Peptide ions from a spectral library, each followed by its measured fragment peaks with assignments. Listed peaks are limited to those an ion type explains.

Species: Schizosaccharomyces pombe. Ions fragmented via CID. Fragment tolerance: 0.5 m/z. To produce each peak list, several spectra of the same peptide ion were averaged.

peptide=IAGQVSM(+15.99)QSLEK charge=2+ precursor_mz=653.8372
370.30 5 b4
389.30 6 y3
469.30 12 b5
476.30 15 y4
538.30 5 b6-H2O
561.80 28 y10++
587.40 11 y5-NH3
597.40 13 y11++
604.30 15 y5
751.50 13 y6
820.30 5 y7-H2O
838.40 100 y7
839.50 32 y7 13C
937.40 46 y8
938.60 15 y8 13C
1122.50 16 y10
1123.60 8 y10 13C
1160.70 7 b11
Match probability: 99%

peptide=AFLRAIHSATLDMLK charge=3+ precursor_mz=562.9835
391.40 60 y3
392.40 6 y3 13C
405.50 27 b7++
440.00 11 y8++ or b8-H2O++
448.90 21 b8++
475.50 21 b9-H2O++
499.40 11 y9-H2O++
506.30 7 y4
526.00 19 b10-H2O++
619.50 12 y5
620.60 5 y5 13C
640.10 100 b12-H2O++
649.10 94 b12++
672.50 42 b6
673.60 17 b6 13C
705.60 34 b13-H2O++
714.70 25 b13++
720.40 26 y6
721.60 10 y6 13C
735.20 21 y13++
762.20 16 b14-H2O++
771.20 16 b14++
791.50 25 y7
792.50 9 y7 13C
809.40 16 b7
810.50 5 b7 13C
878.50 39 y8
879.50 12 y8 13C
Match probability: 99%

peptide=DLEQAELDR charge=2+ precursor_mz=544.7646
175.20 5 y1
201.10 12 a2
229.10 10 b2
290.20 10 y2
340.20 4 b3-H2O
358.20 7 b3
403.30 21 y3
486.20 10 b4
532.20 47 y4
533.20 10 y4 13C
535.60 100 p-H2O++
557.40 11 b5
603.30 29 y5
604.40 14 y5 13C
686.40 31 b6
731.30 28 y6
799.40 9 b7
860.50 27 y7
Match probability: 99%

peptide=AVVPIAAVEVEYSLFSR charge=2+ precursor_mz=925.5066
391.20 2 y3-H2O
409.30 18 y3
452.30 7 a5
480.30 3 b5
522.40 27 y4
551.30 6 b6
591.40 4 y5-H2O
609.40 28 y5
622.40 10 b7
721.50 12 b8
772.40 32 y6
773.40 7 y6 13C
782.00 17 y14-H2O++
790.90 100 y14++
840.60 21 y15++
850.50 15 b9
901.50 24 y7
902.60 7 y7 13C
949.50 7 b10
1000.50 19 y8
1001.50 6 y8 13C
1078.60 20 b11
1079.50 8 b11 13C
1129.50 32 y9
1130.70 8 y9 13C
1228.50 20 y10
1229.70 8 y10 13C
1299.60 18 y11
1370.70 9 y12
1441.80 13 b14
1442.70 5 b14 13C
1580.80 28 y14
1581.80 9 y14 13C
Match probability: 99%

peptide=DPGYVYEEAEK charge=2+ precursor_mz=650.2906
213.10 4 b2
270.10 9 b3
303.20 2 y5++
347.20 2 y3
405.20 21 a4
433.10 29 b4
532.30 30 b5
533.30 3 b5 13C
605.30 12 y5
606.40 3 y5 13C
641.40 22 p-H2O++
695.40 9 b6
696.40 1 b6 13C
750.30 2 y6-H2O
768.30 66 y6
769.40 14 y6 13C
867.30 100 y7
868.40 24 y7 13C
953.40 2 b8
1024.50 3 b9
1025.30 1 b9 13C
1030.40 10 y8
1031.50 3 y8 13C
1087.40 10 y9
1088.40 4 y9 13C
1153.40 5 b10
1154.50 2 b10 13C
Match probability: 99%

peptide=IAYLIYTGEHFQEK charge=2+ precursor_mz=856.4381
348.40 11 b3
386.20 4 y3-H2O
387.20 5 y3-NH3
433.40 5 a4
461.20 14 b4
546.40 5 a5
551.30 10 y4
552.40 5 y4 13C
688.40 17 y5
689.30 6 y5 13C
764.60 21 y12++
817.40 11 y6
838.70 36 b7
847.30 13 p-H2O++
874.50 32 y7
875.50 7 y7 13C
957.50 4 y8-H2O
975.40 42 y8
976.50 13 y8 13C
1006.50 4 b9-H2O
1024.60 3 b9
1138.40 100 y9
1139.40 30 y9 13C
1161.50 9 b10
1162.60 5 b10 13C
1233.70 3 y10-H2O
1234.80 3 y10-H2O 13C
1251.60 35 y10
1252.60 14 y10 13C
1308.70 8 b11
1364.60 6 y11
1436.80 13 b12
1565.70 10 b13
1566.70 5 b13 13C
Match probability: 99%